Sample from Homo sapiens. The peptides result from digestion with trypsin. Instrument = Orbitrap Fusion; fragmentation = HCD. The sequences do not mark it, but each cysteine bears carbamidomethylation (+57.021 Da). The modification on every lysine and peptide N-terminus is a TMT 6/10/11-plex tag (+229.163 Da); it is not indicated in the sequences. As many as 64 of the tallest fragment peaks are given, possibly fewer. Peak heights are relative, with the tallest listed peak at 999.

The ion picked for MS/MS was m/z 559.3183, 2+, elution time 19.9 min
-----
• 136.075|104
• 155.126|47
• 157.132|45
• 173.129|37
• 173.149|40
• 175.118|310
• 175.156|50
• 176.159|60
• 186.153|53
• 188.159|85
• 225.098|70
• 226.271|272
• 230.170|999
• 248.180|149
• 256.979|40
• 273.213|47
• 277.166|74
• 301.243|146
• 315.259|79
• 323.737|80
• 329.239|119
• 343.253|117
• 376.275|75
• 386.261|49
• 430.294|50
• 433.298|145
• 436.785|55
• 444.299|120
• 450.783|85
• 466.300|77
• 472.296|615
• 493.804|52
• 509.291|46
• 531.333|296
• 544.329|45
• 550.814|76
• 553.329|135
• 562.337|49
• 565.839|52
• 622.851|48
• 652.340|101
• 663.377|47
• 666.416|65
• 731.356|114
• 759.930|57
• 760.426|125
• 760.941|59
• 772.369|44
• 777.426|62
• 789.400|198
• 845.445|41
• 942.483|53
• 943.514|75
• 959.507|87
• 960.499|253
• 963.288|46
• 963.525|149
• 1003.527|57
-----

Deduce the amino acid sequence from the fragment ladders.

At charge 2+, a precursor m/z of 559.3183 gives a neutral mass of 1116.622 Da.

y series (read from the C-terminus; start 19.018, water plus a proton):
y1 175.118: +156.100 = R
y? 652.340: +477.222 = residues left unassigned
y? 789.400: +137.060 = H
Last y -> MH+ (whole peptide): 328.23 = V with the terminal +229.16

The b ions, taken from the N-terminus, build up from a proton (1.007):
b1 329.239: +328.232 = V with the terminal +229.16
b2 466.300: +137.061 = H
b3 553.329: +87.029 = S
b4 666.416: +113.087 = L/I
b6 943.514: +277.098 = tentatively N + Y, order unknown
Whole peptide (MH+, less water) minus the last b ion: 156.10 = R

Putting the steps together: VHSL{277.098}R. This is not a full sequence. I and L are not distinguished.

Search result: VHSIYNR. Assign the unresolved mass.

The gap of 277.098 is YN, calculated 277.106.
Peptide mass: 1116.624 Da (calculated).

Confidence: 0.90
Fragment assignments:
* 175.118 = y1
* 652.340 = y5
* 789.400 = y6
* 329.239 = b1
* 466.300 = b2
* 553.329 = b3
* 666.416 = b4
* 943.514 = b6
* 772.369 = y6-NH3
* 301.243 = a1
* 550.814 = parent-NH3^2
* 136.075 = imm Y
* 230.170 = cleaved tag